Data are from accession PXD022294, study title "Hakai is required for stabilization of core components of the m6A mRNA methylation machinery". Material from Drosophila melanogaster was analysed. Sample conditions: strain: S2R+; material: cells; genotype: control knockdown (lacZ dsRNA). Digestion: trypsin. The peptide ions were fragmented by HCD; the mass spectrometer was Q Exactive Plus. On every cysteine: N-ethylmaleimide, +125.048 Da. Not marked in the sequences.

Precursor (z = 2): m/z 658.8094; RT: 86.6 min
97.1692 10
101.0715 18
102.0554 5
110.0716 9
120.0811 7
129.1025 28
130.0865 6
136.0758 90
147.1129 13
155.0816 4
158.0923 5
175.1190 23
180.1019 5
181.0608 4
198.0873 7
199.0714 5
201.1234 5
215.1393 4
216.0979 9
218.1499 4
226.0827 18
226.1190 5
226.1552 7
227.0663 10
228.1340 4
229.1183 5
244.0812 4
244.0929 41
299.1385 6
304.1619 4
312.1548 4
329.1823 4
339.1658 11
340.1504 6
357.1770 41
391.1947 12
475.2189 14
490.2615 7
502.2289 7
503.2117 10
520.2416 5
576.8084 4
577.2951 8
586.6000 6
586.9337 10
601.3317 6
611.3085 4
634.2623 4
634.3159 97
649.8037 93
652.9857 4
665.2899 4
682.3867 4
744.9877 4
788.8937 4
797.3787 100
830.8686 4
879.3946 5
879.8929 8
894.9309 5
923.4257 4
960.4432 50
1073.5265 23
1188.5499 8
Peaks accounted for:
175.1190,y1
304.1619,y2
391.1947,y3
490.2615,y4
577.2951,y5
634.3159,y6
797.3787,y7
960.4432,y8
1073.5265,y9
1188.5499,y10
244.0929,b2
357.1770,b3
520.2416,b4
158.0923,y1-NH3
226.0827,b2-H2O
227.0663,b2-NH3
339.1658,b3-H2O
340.1504,b3-NH3
502.2289,b4-H2O
503.2117,b4-NH3
665.2899,b5-H2O
101.0715,a1
216.0979,a2
329.1823,a3
649.8037,prec-H2O++
201.1234,int. DL-CO
229.1183,int. DL
102.0554,E immonium
136.0758,Y immonium
Top candidate: QDLYYGSVSER, probability 99%
Mods: none | Elemental formula: C57H85N15O21 | Share of listed intensity explained: 76% | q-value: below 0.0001 | Protein match: DNA-directed RNA polymerase I subunit RPA1 (RpI1, P91875) | Position in protein: 1130-1140 | Stretches of unproven order: none